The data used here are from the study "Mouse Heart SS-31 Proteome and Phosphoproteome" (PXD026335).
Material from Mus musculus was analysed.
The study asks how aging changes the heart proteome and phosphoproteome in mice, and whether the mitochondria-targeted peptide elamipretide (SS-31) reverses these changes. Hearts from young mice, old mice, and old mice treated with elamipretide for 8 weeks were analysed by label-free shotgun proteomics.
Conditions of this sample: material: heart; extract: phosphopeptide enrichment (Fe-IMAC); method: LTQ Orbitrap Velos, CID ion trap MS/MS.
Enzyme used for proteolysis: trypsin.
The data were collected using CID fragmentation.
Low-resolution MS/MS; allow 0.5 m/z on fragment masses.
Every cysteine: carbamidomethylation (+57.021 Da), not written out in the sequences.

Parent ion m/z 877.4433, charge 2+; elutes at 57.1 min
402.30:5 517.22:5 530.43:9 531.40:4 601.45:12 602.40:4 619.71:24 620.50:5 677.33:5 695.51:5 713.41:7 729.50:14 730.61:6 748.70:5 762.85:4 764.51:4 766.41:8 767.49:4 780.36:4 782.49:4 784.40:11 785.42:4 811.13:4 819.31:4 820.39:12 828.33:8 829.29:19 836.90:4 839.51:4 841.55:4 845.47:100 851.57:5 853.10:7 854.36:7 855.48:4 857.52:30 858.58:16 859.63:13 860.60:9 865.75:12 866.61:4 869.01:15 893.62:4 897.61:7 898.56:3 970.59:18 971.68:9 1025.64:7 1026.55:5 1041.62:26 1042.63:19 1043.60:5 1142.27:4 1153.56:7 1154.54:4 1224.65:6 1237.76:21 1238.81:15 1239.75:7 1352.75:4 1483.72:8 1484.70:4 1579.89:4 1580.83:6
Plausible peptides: {"EEEEPVALQQAQQVR": "99%"}
Modifications: none
Calculated monoisotopic mass: 1752.8642 Da
Precursor mass error: +4.4 ppm
Backbone bonds with an ion: 10 of 14
Protein: Caveolae-associated protein 2 (Cavin2, Q63918)
Taxon: Mus musculus
Neutral mass: 1752.872 Da
Cleavage: one end was not made by the enzyme
Order taken from the database: P5-V6, Q13-V14
Peak labels: 402.30 is y3+, 530.43 is y4+, 601.45 is y5+, 729.50 is y6+, 857.52 is y7+, 970.59 is y8+, 1041.62 is y9+, 1237.76 is y11+, 619.71 is y11++, 748.70 is y13++, 517.22 is b4+, 713.41 is b6+, 784.40 is b7+, 897.61 is b8+, 1025.64 is b9+, 1153.56 is b10+, 1224.65 is b11+, 1352.75 is b12+, 1579.89 is b14+, 839.51 is y7-H2O+, 695.51 is b6-H2O+, 766.41 is b7-H2O+, 531.40 is y4+ iso1, 602.40 is y5+ iso1, 730.61 is y6+ iso1, 767.49 is b7-H2O+ iso1, 785.42 is b7+ iso1, 858.58 is y7+ iso1, 898.56 is b8+ iso1, 971.68 is y8+ iso1, 1026.55 is b9+ iso1, 1042.63 is y9+ iso1, 1154.54 is b10+ iso1, 1238.81 is y11+ iso1